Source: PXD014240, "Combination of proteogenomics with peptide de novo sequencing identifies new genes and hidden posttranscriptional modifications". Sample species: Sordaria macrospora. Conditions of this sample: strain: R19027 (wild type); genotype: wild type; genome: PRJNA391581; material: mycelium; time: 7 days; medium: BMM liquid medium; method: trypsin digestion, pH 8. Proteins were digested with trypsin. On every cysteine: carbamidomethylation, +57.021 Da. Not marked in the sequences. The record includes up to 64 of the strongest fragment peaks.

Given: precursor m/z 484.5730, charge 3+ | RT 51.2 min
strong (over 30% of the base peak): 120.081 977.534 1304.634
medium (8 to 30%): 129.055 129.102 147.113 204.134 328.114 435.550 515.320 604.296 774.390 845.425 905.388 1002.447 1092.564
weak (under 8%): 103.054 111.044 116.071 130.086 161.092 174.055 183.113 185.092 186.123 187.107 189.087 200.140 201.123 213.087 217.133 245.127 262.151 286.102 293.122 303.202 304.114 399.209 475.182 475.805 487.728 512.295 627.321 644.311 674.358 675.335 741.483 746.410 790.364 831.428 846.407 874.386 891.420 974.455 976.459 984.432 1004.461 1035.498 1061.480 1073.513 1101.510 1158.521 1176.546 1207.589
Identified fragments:
120.081,immonium F
129.102,y(1)-H2O
130.086,y(1)-NH3
147.113,y(1)
185.092,PD-CO internal
186.123,y(2)-H2O
187.107,y(2)-NH3
204.134,y(2)
213.087,PD internal
217.133,a(2)
245.127,b(2)
303.202,y(3)
328.114,PDD internal
435.550,y(11)^3
475.182,b(4)
604.296,y(10)^2
674.358,y(6)
977.534,y(8)
1092.564,y(9)
1207.589,y(10)
1304.634,y(11)
Call: FPDDFRGWQVGK
Assignment confidence: firm, 99%
PTMs: none
Formula: C68H94N18O18
Calculated mass: 1450.6993 Da
Precursor error: -1.5 ppm
Intensity explained: 65%
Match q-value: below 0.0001
From protein: D-serine dehydratase-like domain-containing protein (SMACR_05804, A0A8S8ZMR6)
Location: 420-431
Precursor neutral mass: 1450.697 Da
Residues the ladder does not order: F5-R6, G7-Q9